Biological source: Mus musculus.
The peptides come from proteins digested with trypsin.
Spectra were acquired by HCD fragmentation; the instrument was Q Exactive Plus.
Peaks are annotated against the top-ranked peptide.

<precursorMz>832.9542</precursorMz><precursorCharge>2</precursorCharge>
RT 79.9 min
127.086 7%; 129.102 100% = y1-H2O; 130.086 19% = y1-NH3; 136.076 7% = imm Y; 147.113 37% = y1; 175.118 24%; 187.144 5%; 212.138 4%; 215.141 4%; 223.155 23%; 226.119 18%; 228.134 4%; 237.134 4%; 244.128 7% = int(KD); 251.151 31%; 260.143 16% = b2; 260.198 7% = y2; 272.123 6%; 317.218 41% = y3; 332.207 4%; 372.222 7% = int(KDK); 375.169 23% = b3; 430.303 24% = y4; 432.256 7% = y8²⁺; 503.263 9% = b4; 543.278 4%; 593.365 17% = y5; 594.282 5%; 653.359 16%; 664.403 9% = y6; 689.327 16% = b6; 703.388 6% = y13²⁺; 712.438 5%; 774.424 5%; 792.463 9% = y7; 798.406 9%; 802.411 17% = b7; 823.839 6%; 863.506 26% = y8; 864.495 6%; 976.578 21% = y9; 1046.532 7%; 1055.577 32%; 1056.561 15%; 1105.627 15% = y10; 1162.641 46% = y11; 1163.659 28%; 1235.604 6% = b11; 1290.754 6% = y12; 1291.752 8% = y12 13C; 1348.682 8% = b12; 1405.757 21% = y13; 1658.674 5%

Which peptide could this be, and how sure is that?
MKDKGEIAQAYIGLK, 0.99

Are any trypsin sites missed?
2; cleavage was missed after K2 and K4.

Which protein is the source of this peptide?
Unconventional myosin-Va (Myo5a, Q99104), residues 1302 to 1316.

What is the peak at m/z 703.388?
What appears at m/z 703.388 is y13²⁺, namely the last 13 residues (DKGEIAQAYIGLK), charge 2+.

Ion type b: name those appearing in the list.
b2, b3, b4, b6, b7, b11 and b12.